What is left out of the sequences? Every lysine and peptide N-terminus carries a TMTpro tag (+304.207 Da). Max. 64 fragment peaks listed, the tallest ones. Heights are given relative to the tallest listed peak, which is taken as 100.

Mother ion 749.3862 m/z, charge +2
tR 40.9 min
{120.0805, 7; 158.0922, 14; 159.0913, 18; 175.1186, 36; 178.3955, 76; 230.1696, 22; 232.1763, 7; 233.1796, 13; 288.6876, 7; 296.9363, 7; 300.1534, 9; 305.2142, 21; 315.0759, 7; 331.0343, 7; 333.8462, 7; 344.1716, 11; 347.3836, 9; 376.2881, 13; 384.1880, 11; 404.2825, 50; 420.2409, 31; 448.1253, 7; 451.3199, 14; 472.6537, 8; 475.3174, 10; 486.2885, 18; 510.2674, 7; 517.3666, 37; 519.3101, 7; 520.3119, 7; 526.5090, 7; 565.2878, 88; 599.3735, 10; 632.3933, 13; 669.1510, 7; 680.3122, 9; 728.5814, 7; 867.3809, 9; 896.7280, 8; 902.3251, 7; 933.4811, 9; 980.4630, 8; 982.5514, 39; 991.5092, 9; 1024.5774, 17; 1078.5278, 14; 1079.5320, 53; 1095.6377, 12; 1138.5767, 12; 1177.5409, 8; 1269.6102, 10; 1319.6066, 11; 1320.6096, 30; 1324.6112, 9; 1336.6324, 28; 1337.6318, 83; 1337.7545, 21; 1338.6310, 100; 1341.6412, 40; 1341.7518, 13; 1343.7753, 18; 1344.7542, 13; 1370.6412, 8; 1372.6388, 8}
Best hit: DVLGEDGFWR
How sure: very strong
Lower-ranked matches: none found
Chemical formula: C62[13C]7H101N15[15N]2O20
Share of listed intensity explained: 23%
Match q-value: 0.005
Species: Saccharomyces cerevisiae
Precursor neutral mass: 1496.758 Da
Identified fragments: imm(F) = 120.08, y1-NH3 = 158.09, imm(W) = 159.09, y1 = 175.12, int. LGE = 300.15, whole tag = 305.21, y2-NH3 = 344.17, b1 = 420.24, b2 = 519.31, y4 = 565.29, b3 = 632.39, y5 = 680.31, b6 = 933.48, y9 = 1078.53

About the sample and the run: Species sampled: Saccharomyces cerevisiae. The study profiles proteome and phosphoproteome changes during S-phase progression and mitotic arrest in budding yeast. Triplicate cultures were synchronized in G1 with alpha factor and released into fresh medium (harvested at 30 and 40 min, early and late S-phase) or into nocodazole (harvested at 90 min, mitotic arrest). Samples were multiplexed with TMT isobaric tags. Cells harvested by centrifugation, rinsed with 20% TCA, digested, TMT-labelled and multiplexed; proteome and phosphopeptide-enriched fractions analysed on Orbitrap Fusion Lumos and Orbitrap Eclipse. Recorded for this sample: strain: W303; material: cells; genotype: wild type; medium: YEPD (yeast extract, peptone, glucose); method: TMT isobaric labelling. The peptides come from proteins digested with trypsin. Fragmentation method: HCD.